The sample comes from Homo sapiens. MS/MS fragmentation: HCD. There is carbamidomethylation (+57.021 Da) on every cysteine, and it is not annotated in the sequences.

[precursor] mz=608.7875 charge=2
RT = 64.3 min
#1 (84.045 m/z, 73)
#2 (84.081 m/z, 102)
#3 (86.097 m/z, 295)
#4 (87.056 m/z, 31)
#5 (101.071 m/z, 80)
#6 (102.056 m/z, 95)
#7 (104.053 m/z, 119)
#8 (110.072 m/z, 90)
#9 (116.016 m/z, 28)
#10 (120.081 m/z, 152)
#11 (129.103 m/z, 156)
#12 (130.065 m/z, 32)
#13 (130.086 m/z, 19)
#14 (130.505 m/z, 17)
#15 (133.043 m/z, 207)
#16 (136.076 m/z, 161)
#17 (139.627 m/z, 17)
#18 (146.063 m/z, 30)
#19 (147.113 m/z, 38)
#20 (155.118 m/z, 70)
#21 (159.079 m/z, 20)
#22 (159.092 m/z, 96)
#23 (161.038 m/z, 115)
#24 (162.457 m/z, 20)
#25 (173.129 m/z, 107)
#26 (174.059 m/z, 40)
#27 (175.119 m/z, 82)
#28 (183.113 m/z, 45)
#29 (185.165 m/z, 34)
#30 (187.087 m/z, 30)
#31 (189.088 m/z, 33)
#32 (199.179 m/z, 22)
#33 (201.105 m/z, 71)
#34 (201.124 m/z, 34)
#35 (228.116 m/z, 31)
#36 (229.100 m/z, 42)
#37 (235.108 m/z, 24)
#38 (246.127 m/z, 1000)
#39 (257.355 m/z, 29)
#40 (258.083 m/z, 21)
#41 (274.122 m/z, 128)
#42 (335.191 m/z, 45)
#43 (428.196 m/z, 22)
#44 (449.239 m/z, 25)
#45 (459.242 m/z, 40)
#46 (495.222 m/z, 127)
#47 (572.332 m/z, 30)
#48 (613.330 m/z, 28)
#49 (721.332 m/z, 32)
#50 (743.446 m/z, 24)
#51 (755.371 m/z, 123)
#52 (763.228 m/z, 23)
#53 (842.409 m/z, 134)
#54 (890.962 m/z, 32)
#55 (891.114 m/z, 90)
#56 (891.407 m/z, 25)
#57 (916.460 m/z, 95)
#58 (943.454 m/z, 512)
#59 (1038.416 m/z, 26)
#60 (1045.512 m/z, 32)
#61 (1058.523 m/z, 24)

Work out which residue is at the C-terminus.
Lysine, i.e. K.

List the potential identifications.
CITSFLCSTK (confidence 99%)

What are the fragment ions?
- a2, 246.127
- y8, 943.454
- L/I immonium, 86.097
- a1, 133.043
- y1-H2O, 129.103
- F immonium, 120.081
- y7, 842.409
- b2, 274.122
- y4, 495.222
- y6, 755.371
- K-NH3 immonium, 84.081
- y3, 335.191
- y1, 147.113
- int TS, 189.088
- int ITSF, 449.239
- int SF, 235.108
- y1-NH3, 130.086

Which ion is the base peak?
Peak at m/z 246.127, assigned a2: the first 2 residues (CI), charge 1+, minus CO.

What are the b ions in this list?
b2.